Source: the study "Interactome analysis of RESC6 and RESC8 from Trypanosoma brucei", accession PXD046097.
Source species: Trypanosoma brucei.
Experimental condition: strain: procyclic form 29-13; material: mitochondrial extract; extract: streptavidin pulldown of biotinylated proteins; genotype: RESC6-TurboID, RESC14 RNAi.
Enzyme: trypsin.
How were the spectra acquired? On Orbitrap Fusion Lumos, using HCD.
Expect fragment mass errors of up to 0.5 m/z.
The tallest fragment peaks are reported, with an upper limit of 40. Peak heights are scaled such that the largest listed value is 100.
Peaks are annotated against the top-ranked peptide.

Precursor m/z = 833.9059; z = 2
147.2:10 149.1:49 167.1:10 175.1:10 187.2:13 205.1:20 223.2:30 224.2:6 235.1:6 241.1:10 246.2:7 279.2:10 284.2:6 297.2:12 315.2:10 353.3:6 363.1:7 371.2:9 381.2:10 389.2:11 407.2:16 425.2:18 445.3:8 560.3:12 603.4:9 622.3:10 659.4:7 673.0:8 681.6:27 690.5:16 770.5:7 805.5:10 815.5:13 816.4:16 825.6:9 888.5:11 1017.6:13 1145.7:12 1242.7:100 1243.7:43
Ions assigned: y1 +R (175.1), y2 +A (246.2), y4 +QA (445.3), y8 (888.5), y9 +E (1017.6), y10 +Q (1145.7), y11 +P (1242.7), y12²⁺ +H (690.5), b3 +WTH (425.2), y12-H2O²⁺ (681.6), b3-H2O (407.2), y11²⁺ or a5 (622.3), y11 13C (1243.7)
Proposed peptides:
- WTHPQESNLEQAAR, probability 0.99
Chemical formula: C71H107N23O24 | Theoretical neutral mass: 1665.7859 Da | Error: +6.8 ppm | Explained intensity: 47% | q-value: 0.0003 | From protein: Uncharacterized protein (Tb10.61.0190, Q387Q6) | Location: 706-719